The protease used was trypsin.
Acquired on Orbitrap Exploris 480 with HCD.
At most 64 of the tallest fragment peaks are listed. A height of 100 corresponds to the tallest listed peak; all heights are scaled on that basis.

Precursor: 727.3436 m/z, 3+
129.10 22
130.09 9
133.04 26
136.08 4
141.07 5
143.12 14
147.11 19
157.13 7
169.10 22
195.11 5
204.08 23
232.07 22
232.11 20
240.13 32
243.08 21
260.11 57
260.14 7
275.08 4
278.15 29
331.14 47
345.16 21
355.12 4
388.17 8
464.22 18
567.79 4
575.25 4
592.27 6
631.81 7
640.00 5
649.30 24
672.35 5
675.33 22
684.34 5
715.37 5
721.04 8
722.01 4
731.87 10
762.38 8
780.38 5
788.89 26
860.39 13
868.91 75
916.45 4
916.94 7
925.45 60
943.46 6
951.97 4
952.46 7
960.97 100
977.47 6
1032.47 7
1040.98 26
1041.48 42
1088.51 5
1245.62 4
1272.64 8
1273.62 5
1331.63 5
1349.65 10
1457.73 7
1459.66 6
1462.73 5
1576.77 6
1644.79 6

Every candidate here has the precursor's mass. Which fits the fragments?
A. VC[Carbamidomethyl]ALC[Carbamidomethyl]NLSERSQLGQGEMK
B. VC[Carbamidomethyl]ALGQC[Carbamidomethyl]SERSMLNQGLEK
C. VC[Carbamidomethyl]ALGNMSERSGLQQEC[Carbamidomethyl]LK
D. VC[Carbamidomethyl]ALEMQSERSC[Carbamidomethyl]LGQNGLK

It's A: VC[Carbamidomethyl]ALC[Carbamidomethyl]NLSERSQLGQGEMK. Series b and y, matched ions: 20 for A, 7 for B, 7 for C and 7 for D.

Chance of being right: 99%
Ions assigned: {"y1-H2O": 129.10, "y1-NH3": 130.09, "imm. C(cam)": 133.04, "y1": 147.11, "int C[Carbamidomethyl]A-CO": 204.08, "int C[Carbamidomethyl]A": 232.07, "a2": 232.11, "b2": 260.11, "y2-H2O": 260.14, "int C[Carbamidomethyl]N": 275.08, "y2": 278.15, "b3": 331.14, "int C[Carbamidomethyl]AL": 345.16, "int LC[Carbamidomethyl]N": 388.17, "y4": 464.22, "y5-NH3": 575.25, "y5": 592.27, "y11++": 631.81, "y6": 649.30, "y12++": 675.33, "y13++": 731.87, "y7": 762.38, "y14-NH3++": 780.38, "y14++": 788.89, "y15-NH3++": 860.39, "y15++": 868.91, "y16-H2O++": 916.45, "y16-H2O++ iso1": 916.94, "y16++": 925.45, "y17-H2O++": 951.97, "y17-NH3++": 952.46, "y17++": 960.97, "y9": 977.47, "y18-NH3++": 1032.47, "y18++": 1040.98, "y18++ iso1": 1041.48, "y12-H2O": 1331.63, "y12": 1349.65, "y13": 1462.73, "y14": 1576.77}